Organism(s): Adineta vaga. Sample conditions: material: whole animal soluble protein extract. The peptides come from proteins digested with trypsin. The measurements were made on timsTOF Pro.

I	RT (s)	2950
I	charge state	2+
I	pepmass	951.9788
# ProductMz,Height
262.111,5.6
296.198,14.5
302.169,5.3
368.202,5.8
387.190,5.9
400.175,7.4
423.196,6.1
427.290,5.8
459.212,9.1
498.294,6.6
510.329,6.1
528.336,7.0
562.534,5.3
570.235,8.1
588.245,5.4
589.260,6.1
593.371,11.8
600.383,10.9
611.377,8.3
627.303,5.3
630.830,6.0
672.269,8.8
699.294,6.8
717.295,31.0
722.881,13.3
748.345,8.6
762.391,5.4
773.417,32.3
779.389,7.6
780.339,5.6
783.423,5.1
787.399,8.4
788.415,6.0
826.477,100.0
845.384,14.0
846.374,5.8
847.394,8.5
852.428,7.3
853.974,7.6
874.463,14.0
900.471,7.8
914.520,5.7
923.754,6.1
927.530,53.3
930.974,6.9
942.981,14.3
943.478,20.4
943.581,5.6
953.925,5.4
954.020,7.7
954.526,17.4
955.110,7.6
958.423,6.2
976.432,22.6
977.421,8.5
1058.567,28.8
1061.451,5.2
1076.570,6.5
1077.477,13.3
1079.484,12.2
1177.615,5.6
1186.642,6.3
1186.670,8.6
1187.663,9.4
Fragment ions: y5 600.383, y7 +PE 826.477, y8 +T 927.530, y9 +M 1058.567, y10 +K 1186.670, y12^2 +EE 722.881, y13^2 +E 787.399, b4 459.212, b5 +E 588.245, b6 +E 717.295, b7 +K 845.384, b8 +M 976.432, b9 +T 1077.477, b5-18 570.235, b6-18 699.294, b8-18 958.423, a3 302.169, precursor-18^2 942.981, precursor-17^2 943.478, internal EEK 387.190, y10 M+1 1187.663
Best match: SLEEEEKMTPEQLAIR
Reliability: almost certain, 99%
PTMs: none
Chemical formula: C80H135N21O30S
Precursor mass error: +1.4 ppm
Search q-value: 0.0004
Neutral mass: 1901.943 Da
Residues the ladder does not order: S1-E3, P10-E11, Q12-R16